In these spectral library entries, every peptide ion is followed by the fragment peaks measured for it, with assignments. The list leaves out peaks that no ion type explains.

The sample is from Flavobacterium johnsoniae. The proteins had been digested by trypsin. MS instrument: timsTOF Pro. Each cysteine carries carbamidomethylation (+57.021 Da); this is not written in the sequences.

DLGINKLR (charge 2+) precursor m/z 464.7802
258.141 11 a3
286.143 12 b3
350.726 7 y6^2
399.274 9 y3-17
407.277 12 y7^2
413.252 6 internal GINK
495.261 5 b5-18
530.342 31 y4
643.426 19 y5
683.411 16 y6-17
700.446 100 y6
Confidence in the match: probable

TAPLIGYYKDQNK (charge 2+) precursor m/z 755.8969
324.227 5 internal PLI
355.233 5 a4
365.220 3 b4-18
372.186 3 y3-17
383.234 4 b4
389.212 3 y3
504.242 2 y4
564.784 8 y9^2
621.336 4 y10^2
632.334 3 y5
698.373 4 b7-18
795.405 4 y6
879.459 2 b8
958.472 9 y7
997.488 2 y8-18
1015.485 49 y8
1110.564 1 y9-18
1111.525 2 y9-17
1128.555 8 y9
1224.623 2 y10-17
1338.703 70 y11
1510.796 100 precursor
Confidence in the match: secure

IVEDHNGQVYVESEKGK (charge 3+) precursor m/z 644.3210
213.161 17 b2
346.124 9 internal ESE
443.263 28 y4-18
457.222 11 b4
470.245 28 y8^2
481.206 12 internal VEDH
519.769 22 y9^2
548.302 34 y5
575.284 16 y10-17^2
638.313 20 precursor-18^3
677.344 17 y6
758.401 11 y7-18
776.417 100 y7
859.907 88 y15^2
864.417 12 b15^2
893.413 33 b8
909.445 20 y16^2
939.478 27 y8
992.470 23 b9
1800.865 34 y16-17
1930.942 80 precursor
Confidence in the match: secure

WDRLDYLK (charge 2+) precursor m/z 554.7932
277.156 3 internal YL
404.240 3 y6^2
423.264 12 y3
458.213 4 b3
538.290 2 y4
545.789 4 precursor-18^2
546.281 9 precursor-17^2
651.373 3 y5
686.322 54 b5
807.472 4 y6
832.367 2 b6-17
849.387 44 b6
905.462 1 y7-17
934.477 13 a7
962.477 29 b7
1108.580 100 precursor
Confidence in the match: secure

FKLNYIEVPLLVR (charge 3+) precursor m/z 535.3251
371.249 17 b3-18
387.274 10 y3
500.356 36 y4
580.377 12 y5-17
597.409 100 y5
666.359 44 b5
779.447 23 b6
880.492 17 a7
908.486 20 b7
Confidence in the match: secure